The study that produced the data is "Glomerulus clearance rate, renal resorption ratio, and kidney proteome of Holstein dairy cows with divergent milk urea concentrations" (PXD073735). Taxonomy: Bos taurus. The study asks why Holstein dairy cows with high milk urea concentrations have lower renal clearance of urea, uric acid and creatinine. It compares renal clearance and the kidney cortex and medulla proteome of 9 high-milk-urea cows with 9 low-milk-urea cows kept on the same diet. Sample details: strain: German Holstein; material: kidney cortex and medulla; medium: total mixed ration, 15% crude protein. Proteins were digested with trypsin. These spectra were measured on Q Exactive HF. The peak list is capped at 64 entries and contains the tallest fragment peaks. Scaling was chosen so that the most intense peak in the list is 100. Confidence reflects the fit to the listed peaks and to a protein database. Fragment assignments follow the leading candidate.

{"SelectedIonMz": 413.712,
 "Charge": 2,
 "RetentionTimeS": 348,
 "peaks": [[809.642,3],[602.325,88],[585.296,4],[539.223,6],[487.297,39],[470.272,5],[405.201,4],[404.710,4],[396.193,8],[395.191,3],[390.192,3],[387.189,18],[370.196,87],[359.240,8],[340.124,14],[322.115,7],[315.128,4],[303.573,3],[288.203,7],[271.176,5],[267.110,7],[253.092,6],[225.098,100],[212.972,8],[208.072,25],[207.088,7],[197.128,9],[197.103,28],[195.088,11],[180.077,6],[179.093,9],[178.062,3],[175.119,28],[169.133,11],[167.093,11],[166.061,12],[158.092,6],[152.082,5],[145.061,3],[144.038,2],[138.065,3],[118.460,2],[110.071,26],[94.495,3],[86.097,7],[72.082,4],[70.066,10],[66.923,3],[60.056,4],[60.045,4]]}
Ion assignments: 60.05 (a1), 86.10 (imm(L/I)), 110.07 (imm(H)), 158.09 (y1-NH3), 175.12 (y1), 197.10 (a2), 207.09 (b2-H2O), 225.10 (b2), 253.09 (int HD), 271.18 (y2-NH3), 288.20 (y2), 315.13 (int DQA), 322.12 (b3-H2O), 340.12 (b3), 359.24 (y3), 370.20 (y6²⁺), 404.71 (precursor-H2O²⁺), 405.20 (precursor-NH3²⁺), 470.27 (y4-NH3), 487.30 (y4), 539.22 (b5), 585.30 (y5-NH3), 602.33 (y5)
What it could be:
1) SHDQAIR	99%
Modified residues: none; Matched intensity: 73%; Cleavages seen: 6 of 6; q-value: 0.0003; Protein: Leukotriene A-4 hydrolase (LTA4H, Q3SZH7); Residues: 581-587; Organism: Bos taurus; Measured neutral mass: 825.409 Da